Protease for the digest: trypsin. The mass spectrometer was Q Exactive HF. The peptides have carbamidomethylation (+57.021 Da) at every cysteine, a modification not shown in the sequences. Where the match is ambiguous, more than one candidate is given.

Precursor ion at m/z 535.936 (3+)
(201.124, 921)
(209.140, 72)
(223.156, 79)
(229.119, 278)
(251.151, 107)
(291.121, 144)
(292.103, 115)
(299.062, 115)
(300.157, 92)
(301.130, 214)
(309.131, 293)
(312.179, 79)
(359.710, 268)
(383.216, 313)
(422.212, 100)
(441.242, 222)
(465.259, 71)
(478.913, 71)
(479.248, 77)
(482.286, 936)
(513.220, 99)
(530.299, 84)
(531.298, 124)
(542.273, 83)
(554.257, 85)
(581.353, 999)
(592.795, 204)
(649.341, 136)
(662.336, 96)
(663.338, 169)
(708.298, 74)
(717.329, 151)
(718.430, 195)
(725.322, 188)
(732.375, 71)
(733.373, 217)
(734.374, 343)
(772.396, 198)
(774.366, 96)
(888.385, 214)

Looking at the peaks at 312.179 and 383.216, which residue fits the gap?
Observed difference: 71.037. Matching residue: alanine (A). Residue mass: 71.037.

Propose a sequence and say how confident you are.
1) NGHLTSDYHVVAHR (99%)

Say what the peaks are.
HL-CO internal = 223.16; HL internal = 251.15; b3-H2O = 291.12; b3-NH3 = 292.10; YH internal = 301.13; b3 = 309.13; y2 = 312.18; y6++ = 359.71; y3 = 383.22; b4 = 422.21; y7++ = 441.24; y4-NH3 = 465.26; y12+++ = 478.91; y12+++ isotope = 479.25; y4 = 482.29; y9++ = 542.27; y5 = 581.35; y10++ = 592.80; y11++ = 649.34; b7-NH3 = 708.30; b7 = 725.32; b8 = 888.39